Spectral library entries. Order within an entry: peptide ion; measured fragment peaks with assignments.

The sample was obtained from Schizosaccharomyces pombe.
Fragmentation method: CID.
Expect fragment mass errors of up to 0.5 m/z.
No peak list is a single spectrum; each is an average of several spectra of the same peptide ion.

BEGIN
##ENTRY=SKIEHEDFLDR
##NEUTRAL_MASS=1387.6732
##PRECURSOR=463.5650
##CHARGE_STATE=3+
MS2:
175.00 [10%](y1)  198.20 [3%]  216.10 [7%](b2)  249.20 [5%]  267.00 [3%]
270.00 [3%]  272.10 [3%](y2-H2O)  274.80 [3%]  275.90 [3%]  284.30 [3%]
290.10 [8%](y2)  298.30 [5%]  311.30 [4%]  329.30 [4%]  345.10 [4%]
348.90 [4%]  353.50 [3%]  362.90 [8%](b6++)  363.20 [3%]  371.30 [3%]
380.20 [4%]  381.40 [2%]  395.00 [3%]  396.70 [2%]  397.30 [3%]
399.30 [3%]  402.50 [3%]  403.30 [12%](y3)  404.30 [3%](y3 isotope)  407.10 [3%]
409.40 [3%]  411.40 [5%]  413.50 [3%]  415.00 [3%]  418.70 [4%]
420.30 [13%](b7++)  421.00 [6%]  423.10 [3%]  424.20 [3%]  426.40 [3%]
428.40 [6%]  429.10 [13%]  430.30 [6%]  432.00 [5%]  433.20 [4%]
434.50 [7%]  435.20 [5%]  436.10 [6%]  437.40 [3%]  466.50 [8%]
479.90 [3%]  493.40 [5%]  494.30 [2%]  509.20 [3%]  513.00 [4%]
513.60 [3%]  521.80 [16%](y8-H2O++)  522.50 [7%]  527.50 [3%]  528.20 [3%]
529.70 [11%]  530.70 [10%]  531.10 [4%]  531.90 [3%]  536.10 [4%]
540.80 [3%]  541.30 [3%]  548.30 [3%]  550.30 [20%](y4)  551.40 [7%](y4 isotope)
557.40 [35%]  557.90 [3%]  567.20 [3%]  569.20 [3%]  570.00 [5%]
573.30 [3%]  577.30 [3%]  578.50 [10%](y9-H2O++)  579.40 [3%]  587.50 [100%](y9++)
588.40 [9%]  593.50 [3%]  595.30 [17%](b5)  596.40 [4%](b5 isotope)  601.50 [3%]
608.10 [10%](b10++)  608.90 [3%]  624.30 [5%]  630.40 [4%]  638.10 [10%]
651.70 [6%]  657.30 [3%]  665.30 [18%](y5)  666.40 [5%](y5 isotope)  776.30 [4%]
794.40 [12%](y6)  795.50 [5%](y6 isotope)  799.60 [8%]  931.30 [4%]  999.60 [4%]
END
Certainty: near certain, 99%

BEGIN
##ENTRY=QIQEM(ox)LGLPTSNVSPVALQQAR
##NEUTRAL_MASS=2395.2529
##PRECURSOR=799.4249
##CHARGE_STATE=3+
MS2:
374.40 [5%]  441.90 [13%](y8++)  485.30 [11%](y9++ or y4-NH3)  485.90 [4%]  499.30 [14%](b4)
502.30 [12%](y4)  586.20 [10%]  598.80 [4%]  615.40 [11%](y5)  616.40 [4%](y5 isotope)
635.50 [4%](y12++)  646.30 [4%](b5)  655.80 [4%]  664.90 [12%](b12++)  669.30 [4%]
686.30 [18%](y6)  687.50 [4%]  690.60 [5%]  696.30 [6%]  697.30 [6%]
699.60 [4%]  701.70 [6%]  705.60 [18%](b13-H2O++)  707.90 [3%]  711.20 [3%]
714.50 [80%](b13++)  716.90 [4%]  722.80 [4%]  725.60 [13%](y14-H2O++)  726.00 [8%]
732.70 [4%]  734.60 [100%](y14++)  735.60 [4%]  738.60 [4%]  740.50 [3%]
742.10 [6%]  746.00 [5%]  746.60 [9%]  748.90 [8%](b14-H2O++)  750.00 [4%]
754.70 [5%]  757.80 [18%](b14++)  758.50 [9%]  759.40 [8%]  760.50 [4%]
763.90 [14%]  764.80 [24%]  766.60 [6%]  767.90 [4%]  768.90 [7%]
769.60 [4%]  771.60 [5%]  773.30 [8%]  774.30 [4%]  776.60 [5%]
777.50 [9%]  781.10 [29%]  782.10 [20%]  784.60 [5%]  785.40 [6%](y7)
787.70 [32%]  790.10 [16%]  791.00 [7%]  819.50 [6%](y16++)  820.20 [4%]
830.30 [4%]  848.40 [8%]  853.40 [4%]  856.10 [7%]  865.50 [10%](y8-NH3)
876.00 [5%](y17++)  882.50 [42%](y8)  883.50 [11%](y8 isotope)  891.70 [5%]  911.40 [9%](b8-H2O)
912.40 [15%](b8-NH3)  913.40 [4%](b8-NH3 isotope)  925.00 [5%]  929.40 [75%](b8)  930.40 [17%](b8 isotope)
948.00 [7%](b18++)  948.60 [5%]  949.60 [4%]  952.50 [4%](y9-NH3)  966.50 [6%]
969.50 [77%](y9)  970.50 [21%](y9 isotope)  1012.50 [4%]  1013.90 [3%]  1024.70 [4%]
1067.40 [4%]  1068.70 [6%](y10)  1075.20 [5%]  1076.30 [9%](b20++)  1094.70 [4%]
1111.80 [22%](b21++)  1224.50 [4%]  1427.50 [8%](b13)  1428.70 [4%](b13 isotope)  1514.60 [8%](b14)
END
Certainty: near certain, 99%

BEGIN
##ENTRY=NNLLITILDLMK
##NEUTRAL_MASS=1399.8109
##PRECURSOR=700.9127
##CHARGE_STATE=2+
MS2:
212.10 [4%](b2-NH3)  219.90 [1%]  229.30 [10%](b2)  307.20 [5%]  313.80 [1%]
325.20 [9%](b3-NH3)  342.20 [48%](b3)  343.20 [6%]  374.90 [5%]  391.30 [4%](y3)
392.40 [4%]  410.30 [6%]  411.50 [6%]  427.20 [4%](a4)  438.30 [10%](b4-NH3)
453.50 [2%]  455.40 [22%](b4)  474.00 [9%](y8++)  483.30 [2%]  488.30 [3%](y4-H2O)
497.00 [3%]  506.20 [61%](y4)  507.20 [6%](y4 isotope)  512.30 [5%]  523.30 [3%]
525.30 [7%]  534.20 [6%]  534.90 [4%]  540.50 [5%]  551.30 [14%](b5-NH3)
555.60 [3%]  568.20 [24%](b5)  569.20 [6%](b5 isotope)  586.00 [3%]  601.40 [5%](y5-H2O)
619.30 [23%](y5)  634.30 [6%]  637.00 [6%]  651.00 [7%]  652.20 [7%]
653.40 [2%]  657.20 [5%]  663.70 [9%]  669.50 [10%](b6)  670.50 [14%]
732.50 [18%](y6)  733.40 [3%](y6 isotope)  747.40 [4%]  748.20 [5%]  764.10 [13%]
765.10 [7%]  782.50 [13%](b7)  783.30 [6%]  815.60 [5%](y7-H2O)  833.50 [78%](y7)
834.60 [23%](y7 isotope)  860.10 [7%]  862.40 [1%]  877.30 [13%]  878.40 [20%](b8-NH3)
879.40 [6%](b8-NH3 isotope)  895.70 [30%](b8)  896.30 [10%]  928.30 [2%]  946.50 [100%](y8)
947.70 [14%]  1010.40 [9%](b9)  1011.30 [1%](b9 isotope)  1042.90 [3%]  1043.80 [1%]
1059.60 [55%](y9)  1123.20 [7%]  1172.70 [17%](y10)  1254.60 [20%](b11)
END
Certainty: near certain, 99%

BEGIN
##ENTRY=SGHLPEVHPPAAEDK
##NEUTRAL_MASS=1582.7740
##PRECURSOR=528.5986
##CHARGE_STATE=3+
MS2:
175.20 [11%]  227.20 [7%]  234.30 [8%]  237.20 [19%]  242.20 [9%]
251.20 [9%]  262.30 [18%](y2)  264.10 [17%]  281.90 [18%]  291.30 [6%]
341.20 [15%]  357.30 [7%]  364.40 [48%](y7++)  367.30 [21%]  380.30 [9%]
395.40 [42%](b4)  396.20 [8%](b4 isotope)  398.10 [7%]  410.20 [10%]  413.20 [14%]
415.30 [18%]  415.90 [13%]  420.80 [7%]  429.10 [11%]  429.90 [17%]
438.00 [10%]  440.00 [11%]  444.20 [7%]  445.30 [7%]  457.50 [7%]
462.90 [8%]  464.20 [7%]  466.20 [18%]  467.30 [11%]  468.40 [9%]
469.80 [7%]  474.20 [6%]  480.70 [56%](y13+++)  481.10 [21%]  482.40 [67%](y9++)
483.30 [24%]  489.00 [20%]  492.10 [18%]  493.30 [23%]  495.40 [12%]
498.30 [23%]  501.10 [15%]  501.80 [13%]  506.40 [23%]  508.80 [18%]
510.10 [17%]  510.70 [54%]  513.30 [19%]  514.60 [10%]  515.90 [7%]
517.40 [19%]  518.90 [44%]  519.50 [54%]  522.50 [12%]  540.30 [7%]
548.30 [14%]  574.80 [7%]  579.10 [9%]  587.20 [13%]  591.20 [7%]
592.70 [9%]  595.50 [100%](y11++)  596.10 [26%]  597.60 [20%](b12++)  599.20 [10%]
601.40 [8%]  604.30 [9%]  621.50 [30%](b6)  622.50 [18%]  630.50 [14%](y6)
643.50 [10%]  652.10 [55%](y12++)  653.10 [37%]  656.40 [14%]  658.70 [6%]
662.40 [52%]  670.40 [13%]  678.40 [6%]  694.00 [10%]  702.40 [10%]
703.90 [7%]  709.40 [9%]  713.60 [7%]  714.70 [11%]  719.50 [25%](b14++)
727.40 [71%](y7)  728.30 [16%](y7 isotope)  740.60 [8%]  763.50 [12%]  771.80 [8%]
780.50 [8%]  797.50 [8%]  857.40 [41%](b8)  928.30 [22%]  929.60 [11%]
END
Certainty: near certain, 99%

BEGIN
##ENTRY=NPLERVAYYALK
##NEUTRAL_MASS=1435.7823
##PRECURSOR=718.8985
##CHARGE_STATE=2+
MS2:
260.30 [14%](y2)  331.30 [18%](y3)  392.80 [12%]  397.70 [12%]  472.40 [13%]
494.40 [26%](y4)  539.90 [32%]  545.30 [16%]  553.60 [28%]  554.40 [14%]
567.20 [20%]  575.70 [19%]  581.00 [17%]  588.40 [11%]  592.10 [10%]
610.50 [18%]  613.60 [16%](y10++)  618.50 [17%]  627.70 [24%]  635.20 [11%]
637.60 [11%]  644.40 [11%]  645.60 [19%]  647.30 [16%]  653.60 [14%]
655.50 [22%]  657.30 [38%](y5)  658.80 [19%]  661.20 [15%]  662.40 [58%]
667.80 [15%]  668.50 [13%]  673.00 [24%]  674.60 [39%]  675.80 [24%]
676.60 [12%]  681.10 [24%]  682.40 [14%]  683.50 [26%]  686.70 [14%]
688.10 [19%]  689.50 [24%]  691.80 [21%]  692.60 [33%]  728.60 [17%]
753.70 [13%]  763.50 [22%]  776.50 [18%]  780.50 [55%](b7)  781.50 [17%](b7 isotope)
783.40 [12%]  794.30 [17%]  796.50 [12%]  799.50 [30%]  806.30 [15%]
809.00 [14%]  813.60 [9%]  815.20 [16%]  824.10 [17%]  827.10 [29%]
828.70 [22%]  829.70 [18%]  839.60 [19%]  841.00 [14%]  845.10 [16%]
864.30 [16%]  883.70 [10%]  885.70 [15%]  886.90 [16%]  892.20 [15%]
894.70 [15%]  898.40 [19%]  903.40 [12%]  913.80 [11%]  926.50 [21%](b8-NH3)
928.30 [12%]  943.50 [69%](b8)  944.70 [41%]  949.90 [11%]  983.70 [27%](y8)
984.80 [16%](y8 isotope)  987.50 [19%]  1007.50 [15%]  1014.70 [12%]  1015.60 [13%]
1097.20 [15%]  1106.60 [43%](b9)  1107.70 [29%](b9 isotope)  1112.90 [14%]  1149.70 [15%]
1160.50 [17%]  1177.60 [100%](b10)  1178.60 [60%](b10 isotope)  1262.70 [21%]  1263.60 [12%]
1273.60 [12%]  1290.70 [84%](b11)  1291.80 [65%](b11 isotope)  1292.40 [24%]  1308.80 [15%]
END
Certainty: near certain, 99%